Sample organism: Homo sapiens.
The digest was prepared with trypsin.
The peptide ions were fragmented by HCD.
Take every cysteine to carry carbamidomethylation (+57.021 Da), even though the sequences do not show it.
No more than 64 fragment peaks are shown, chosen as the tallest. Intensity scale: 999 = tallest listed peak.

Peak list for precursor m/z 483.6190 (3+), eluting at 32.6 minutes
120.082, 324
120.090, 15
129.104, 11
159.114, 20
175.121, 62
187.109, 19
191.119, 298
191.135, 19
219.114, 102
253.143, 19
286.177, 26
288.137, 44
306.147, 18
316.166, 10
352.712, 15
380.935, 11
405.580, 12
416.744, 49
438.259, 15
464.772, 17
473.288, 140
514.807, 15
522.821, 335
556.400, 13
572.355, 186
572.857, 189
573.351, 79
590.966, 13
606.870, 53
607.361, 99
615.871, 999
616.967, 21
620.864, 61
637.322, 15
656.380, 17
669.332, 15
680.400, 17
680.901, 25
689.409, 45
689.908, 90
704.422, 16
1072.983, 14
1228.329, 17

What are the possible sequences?
AFSVVIQASKSRR
Reliability: 99%

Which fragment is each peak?
120.08 imm(F); 159.11 internal-SV-CO; 175.12 y1; 187.11 internal-SV; 191.12 a2; 219.11 b2; 286.18 internal-SVV; 288.14 b3-H2O; 306.15 b3; 352.71 y6++; 416.74 y7++; 464.77 y8-NH3++; 473.29 y8++; 522.82 y9++; 572.36 y10++; 572.86 y10++ isotope; 606.87 y11-H2O++; 607.36 y11-NH3++; 615.87 y11++; 680.40 y12-H2O++; 680.90 y12-H2O++ isotope; 689.41 y12++; 704.42 y6

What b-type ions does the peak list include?
b2 and b3.

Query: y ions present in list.
y1, y6, y7, y8, y9, y10, y11 and y12.

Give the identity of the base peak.
At m/z 615.871 the ion is y11++, which denotes the last 11 residues (SVVIQASKSRR), charge 2+.

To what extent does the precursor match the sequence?
We calculate m/z 483.6159, so the error is +6.4 ppm.